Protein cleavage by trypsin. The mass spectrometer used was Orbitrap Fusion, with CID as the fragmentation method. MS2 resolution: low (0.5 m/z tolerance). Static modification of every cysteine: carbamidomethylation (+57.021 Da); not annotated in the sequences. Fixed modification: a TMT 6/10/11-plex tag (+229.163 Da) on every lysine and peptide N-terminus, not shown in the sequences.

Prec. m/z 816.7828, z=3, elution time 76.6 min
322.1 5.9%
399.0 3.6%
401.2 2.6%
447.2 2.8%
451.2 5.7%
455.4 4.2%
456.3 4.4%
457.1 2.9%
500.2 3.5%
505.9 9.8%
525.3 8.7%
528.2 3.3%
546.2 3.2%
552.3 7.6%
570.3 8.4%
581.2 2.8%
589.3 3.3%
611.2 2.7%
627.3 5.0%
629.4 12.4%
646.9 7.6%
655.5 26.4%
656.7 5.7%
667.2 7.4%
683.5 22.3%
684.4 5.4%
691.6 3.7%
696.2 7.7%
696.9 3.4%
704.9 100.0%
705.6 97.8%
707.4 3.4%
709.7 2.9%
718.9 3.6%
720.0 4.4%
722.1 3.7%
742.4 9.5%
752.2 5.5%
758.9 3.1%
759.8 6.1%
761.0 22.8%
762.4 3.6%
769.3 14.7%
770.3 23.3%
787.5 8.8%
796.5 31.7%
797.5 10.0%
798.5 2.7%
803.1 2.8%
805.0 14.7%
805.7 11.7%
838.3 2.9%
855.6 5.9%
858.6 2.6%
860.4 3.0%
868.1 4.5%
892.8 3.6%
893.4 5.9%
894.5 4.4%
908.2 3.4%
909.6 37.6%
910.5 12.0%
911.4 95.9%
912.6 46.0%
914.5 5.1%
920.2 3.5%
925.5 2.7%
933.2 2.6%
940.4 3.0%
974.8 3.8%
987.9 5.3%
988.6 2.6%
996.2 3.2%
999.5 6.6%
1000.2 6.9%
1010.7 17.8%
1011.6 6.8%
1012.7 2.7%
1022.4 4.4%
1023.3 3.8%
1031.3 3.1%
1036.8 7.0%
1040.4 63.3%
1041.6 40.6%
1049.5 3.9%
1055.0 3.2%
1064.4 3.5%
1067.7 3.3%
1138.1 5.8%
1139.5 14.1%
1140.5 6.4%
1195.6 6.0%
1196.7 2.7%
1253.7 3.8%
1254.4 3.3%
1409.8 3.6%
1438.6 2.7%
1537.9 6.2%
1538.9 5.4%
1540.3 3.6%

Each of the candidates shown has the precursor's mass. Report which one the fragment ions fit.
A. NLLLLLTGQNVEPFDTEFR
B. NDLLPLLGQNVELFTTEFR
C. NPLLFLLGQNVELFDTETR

Candidate A.

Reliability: very strong, 99%
Ion assignments: 322.1 is y(2) | 451.2 is y(3) | 505.9 is b(7) 2+ | 552.3 is y(4) | 570.3 is y(9) 2+ or b(3) | 627.3 is y(10) 2+ | 655.5 is b(10) 2+ | 683.5 is b(4) | 684.4 is b(4) M+1 | 704.9 is b(11) 2+ | 720.0 is y(12) 2+ | 769.3 is b(12) 2+ | 770.3 is y(13) 2+ | 796.5 is b(5) | 797.5 is b(5) M+1 | 893.4 is y(7)-H2O | 909.6 is b(6) | 910.5 is b(6) M+1 | 911.4 is y(7) | 1010.7 is b(7) | 1011.6 is b(7) M+1 | 1040.4 is y(8) | 1067.7 is b(8) | 1139.5 is y(9) | 1140.5 is y(9) M+1 | 1253.7 is y(10) | 1438.6 is y(12) | 1537.9 is b(12) | 1538.9 is b(12) M+1